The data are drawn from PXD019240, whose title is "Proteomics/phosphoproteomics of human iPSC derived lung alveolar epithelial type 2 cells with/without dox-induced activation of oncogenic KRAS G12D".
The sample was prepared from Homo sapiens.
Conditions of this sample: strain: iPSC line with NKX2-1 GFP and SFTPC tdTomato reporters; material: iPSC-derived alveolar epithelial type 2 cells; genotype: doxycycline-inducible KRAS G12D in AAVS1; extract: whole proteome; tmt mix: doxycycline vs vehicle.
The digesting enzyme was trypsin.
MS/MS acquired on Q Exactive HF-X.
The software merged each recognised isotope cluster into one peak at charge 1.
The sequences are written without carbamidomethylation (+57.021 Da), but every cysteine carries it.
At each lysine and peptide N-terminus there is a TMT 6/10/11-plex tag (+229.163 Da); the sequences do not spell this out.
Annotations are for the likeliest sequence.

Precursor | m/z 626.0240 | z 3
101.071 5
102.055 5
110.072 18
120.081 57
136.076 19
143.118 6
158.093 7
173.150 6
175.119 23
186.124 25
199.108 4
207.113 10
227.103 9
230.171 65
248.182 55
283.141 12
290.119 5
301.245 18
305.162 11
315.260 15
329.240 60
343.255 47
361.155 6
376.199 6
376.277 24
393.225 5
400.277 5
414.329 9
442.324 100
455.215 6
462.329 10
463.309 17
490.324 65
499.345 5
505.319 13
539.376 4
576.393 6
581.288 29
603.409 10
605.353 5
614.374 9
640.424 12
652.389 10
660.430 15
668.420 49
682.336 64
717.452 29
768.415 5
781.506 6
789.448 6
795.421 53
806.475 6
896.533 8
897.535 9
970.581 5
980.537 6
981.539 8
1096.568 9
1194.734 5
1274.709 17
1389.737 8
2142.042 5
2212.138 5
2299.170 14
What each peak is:
  101.071 immonium Q
  102.055 immonium E
  136.076 immonium Y
  230.171 intact tag
  315.260 a1
  343.255 b1
  376.277 y1
  400.277 b2
  463.309 y2
  980.537 y7
Likeliest peptide: IGSLAQPGPYEASK
Certainty: 0.90
Molecular formula: C79[13C]8H140N18[15N]2O25; Error: -0.3 ppm; Intensity explained: 18%; Cleavages seen: 5 of 13; Species: Homo sapiens